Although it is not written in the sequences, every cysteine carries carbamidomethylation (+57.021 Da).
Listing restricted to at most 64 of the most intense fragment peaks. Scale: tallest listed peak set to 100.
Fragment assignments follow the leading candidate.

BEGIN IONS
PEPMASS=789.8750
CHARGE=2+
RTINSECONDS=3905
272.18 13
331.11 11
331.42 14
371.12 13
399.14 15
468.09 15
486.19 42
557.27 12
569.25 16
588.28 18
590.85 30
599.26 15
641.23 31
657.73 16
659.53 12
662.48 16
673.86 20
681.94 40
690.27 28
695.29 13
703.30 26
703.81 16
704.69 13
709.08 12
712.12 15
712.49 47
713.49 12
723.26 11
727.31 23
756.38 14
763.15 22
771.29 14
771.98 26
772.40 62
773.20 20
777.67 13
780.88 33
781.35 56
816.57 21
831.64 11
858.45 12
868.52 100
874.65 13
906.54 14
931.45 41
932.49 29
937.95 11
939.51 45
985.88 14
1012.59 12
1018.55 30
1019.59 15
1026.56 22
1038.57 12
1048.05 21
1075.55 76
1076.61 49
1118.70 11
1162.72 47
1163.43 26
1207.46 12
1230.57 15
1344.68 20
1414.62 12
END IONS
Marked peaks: y3 at 331.42; y5 at 588.28; y6 at 703.30; y7 at 816.57; y8 at 931.45; y9 at 1018.55; y10 at 1075.55; y11 at 1162.72; y13^2 at 681.94; b8 at 763.15; b4-H2O at 399.14; b5-H2O at 486.19; b9-H2O at 858.45; b12-H2O at 1230.57; b14-H2O at 1414.62; b13-NH3 or y13-H2O at 1344.68; precursor-H2O^2 at 781.35; y8+i at 932.49; y9+i at 1019.59; y10+i at 1076.61
Ranked matches:
* ESSLSGSDLDEQLAK: near certain, 99%
Modified residues: none; Formula: C64H107N17O29; Monoisotopic mass: 1577.7421 Da; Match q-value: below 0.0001; Species: Prymnesium parvum; Measured neutral mass: 1577.735 Da; Residues whose order the peaks leave open: E1-S2, S3-L4, E11-Q12, L13-K15

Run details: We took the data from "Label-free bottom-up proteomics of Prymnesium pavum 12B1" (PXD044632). organism=Prymnesium parvum. Peptides were generated by digestion with trypsin. Instrument = Orbitrap Fusion; fragmentation = CID. Expect fragment mass errors of up to 0.5 m/z.